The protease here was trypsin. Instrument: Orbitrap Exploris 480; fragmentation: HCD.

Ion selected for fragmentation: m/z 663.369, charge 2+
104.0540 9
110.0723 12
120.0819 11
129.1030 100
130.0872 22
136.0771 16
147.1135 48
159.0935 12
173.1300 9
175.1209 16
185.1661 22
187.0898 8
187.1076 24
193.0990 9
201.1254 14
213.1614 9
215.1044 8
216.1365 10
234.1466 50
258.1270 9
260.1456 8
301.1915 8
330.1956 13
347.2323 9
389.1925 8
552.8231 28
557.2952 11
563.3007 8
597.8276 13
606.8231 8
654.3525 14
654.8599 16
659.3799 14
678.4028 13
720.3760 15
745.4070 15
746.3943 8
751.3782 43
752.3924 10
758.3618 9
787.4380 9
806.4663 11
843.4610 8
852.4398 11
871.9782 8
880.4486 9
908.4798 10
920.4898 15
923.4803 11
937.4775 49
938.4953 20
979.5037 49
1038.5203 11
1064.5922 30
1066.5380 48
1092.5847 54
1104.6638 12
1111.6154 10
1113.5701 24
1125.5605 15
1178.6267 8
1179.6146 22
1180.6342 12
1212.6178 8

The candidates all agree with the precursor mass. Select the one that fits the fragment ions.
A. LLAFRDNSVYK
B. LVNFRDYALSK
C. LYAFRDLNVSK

B. Matching the b and y ions to the spectrum gives 5 for A, 13 for B and 6 for C.

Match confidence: 99%
Explained peaks:
mz,ion
120.0819,F immonium
129.1030,y1-18
130.0872,y1-17
136.0771,Y immonium
147.1135,y1
185.1661,a2
213.1614,b2
216.1365,y2-18
234.1466,y2
347.2323,y3
557.2952,y9^2+
597.8276,y10-18^2+
606.8231,y10^2+
654.3525,precursor-18^2+
654.8599,precursor-17^2+
745.4070,b6
908.4798,b7
979.5037,b8
1064.5922,a9
1092.5847,b9
1113.5701,y9
1179.6146,b10
1212.6178,y10